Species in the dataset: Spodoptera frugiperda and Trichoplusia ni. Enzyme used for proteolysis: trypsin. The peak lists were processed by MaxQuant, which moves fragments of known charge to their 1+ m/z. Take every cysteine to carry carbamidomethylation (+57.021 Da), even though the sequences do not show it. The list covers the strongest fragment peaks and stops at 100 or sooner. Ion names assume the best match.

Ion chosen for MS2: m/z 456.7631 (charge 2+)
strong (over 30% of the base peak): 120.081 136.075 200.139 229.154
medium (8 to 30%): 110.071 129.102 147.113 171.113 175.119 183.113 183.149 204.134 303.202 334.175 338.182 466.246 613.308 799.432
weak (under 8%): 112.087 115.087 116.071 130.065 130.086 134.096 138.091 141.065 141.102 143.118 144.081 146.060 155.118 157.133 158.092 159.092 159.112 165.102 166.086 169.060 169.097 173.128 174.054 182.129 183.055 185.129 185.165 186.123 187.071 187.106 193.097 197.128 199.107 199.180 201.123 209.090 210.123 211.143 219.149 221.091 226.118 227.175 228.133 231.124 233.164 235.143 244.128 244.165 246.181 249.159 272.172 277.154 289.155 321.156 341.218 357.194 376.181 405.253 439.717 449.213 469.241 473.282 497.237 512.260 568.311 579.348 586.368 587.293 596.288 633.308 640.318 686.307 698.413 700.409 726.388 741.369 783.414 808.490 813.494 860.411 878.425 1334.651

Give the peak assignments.
  136.075 Imm-Y
  129.102 y1-H2O
  334.175 b3
  204.134 y2
  303.202 y3
  147.113 y1
  171.113 b2
  799.432 y7
  143.118 a2
  130.086 y1-NH3
  579.348 y5
  186.123 y2-H2O
  187.106 y2-NH3

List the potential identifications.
{"IGYLYVGK": "99%"}